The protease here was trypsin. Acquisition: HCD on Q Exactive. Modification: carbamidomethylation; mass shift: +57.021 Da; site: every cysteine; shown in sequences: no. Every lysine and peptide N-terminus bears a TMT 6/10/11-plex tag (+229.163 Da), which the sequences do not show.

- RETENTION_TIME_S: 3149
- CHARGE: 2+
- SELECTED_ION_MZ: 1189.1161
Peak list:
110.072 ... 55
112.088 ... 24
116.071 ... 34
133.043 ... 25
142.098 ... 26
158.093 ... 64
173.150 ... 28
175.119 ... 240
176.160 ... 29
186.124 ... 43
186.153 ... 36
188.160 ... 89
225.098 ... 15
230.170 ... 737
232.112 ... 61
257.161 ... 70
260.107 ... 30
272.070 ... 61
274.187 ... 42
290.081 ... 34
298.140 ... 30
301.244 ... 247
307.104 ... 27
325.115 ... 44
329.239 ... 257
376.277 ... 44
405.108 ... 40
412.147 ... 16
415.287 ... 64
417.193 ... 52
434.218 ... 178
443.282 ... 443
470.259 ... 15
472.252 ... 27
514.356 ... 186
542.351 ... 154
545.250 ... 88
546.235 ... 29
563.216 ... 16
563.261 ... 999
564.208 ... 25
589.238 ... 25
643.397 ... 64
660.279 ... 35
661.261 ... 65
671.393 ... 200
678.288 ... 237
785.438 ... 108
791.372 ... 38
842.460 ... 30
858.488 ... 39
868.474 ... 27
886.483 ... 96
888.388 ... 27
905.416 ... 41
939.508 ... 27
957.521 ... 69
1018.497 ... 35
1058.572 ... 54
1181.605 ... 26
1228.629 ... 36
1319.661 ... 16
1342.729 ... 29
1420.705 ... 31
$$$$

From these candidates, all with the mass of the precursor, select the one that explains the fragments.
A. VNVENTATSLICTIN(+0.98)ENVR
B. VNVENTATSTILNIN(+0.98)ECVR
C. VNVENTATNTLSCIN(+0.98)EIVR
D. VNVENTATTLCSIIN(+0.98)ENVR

B, namely VNVENTATSTILNIN(+0.98)ECVR.

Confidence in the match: 99%
Peak assignments: R-NH3 immonium at 112.088, C(cam) immonium at 133.043, y1-NH3 at 158.093, y1 at 175.119, cleaved tag at 230.170, int CV-CO at 232.112, y2-NH3 at 257.161, int CV at 260.107, int EC-H2O at 272.070, y2 at 274.187, int EC at 290.081, a1 at 301.244, b1 at 329.239, int N(+0.98)EC at 405.108, a2 at 415.287, y3-NH3 at 417.193, y3 at 434.218, b2 at 443.282, a3 at 514.356, b3 at 542.351, y4-H2O at 545.250, y4-NH3 at 546.235, y4 at 563.261, a4 at 643.397, y5-H2O at 660.279, y5-NH3 at 661.261, b4 at 671.393, y5 at 678.288, b5 at 785.438, y6 at 791.372, a6 at 858.488, b6-H2O at 868.474, b6 at 886.483, y7-NH3 at 888.388, y7 at 905.416, b7-H2O at 939.508, b7 at 957.521, y8 at 1018.497, b8 at 1058.572, b10-H2O at 1228.629, y11 at 1319.661, y12 at 1420.705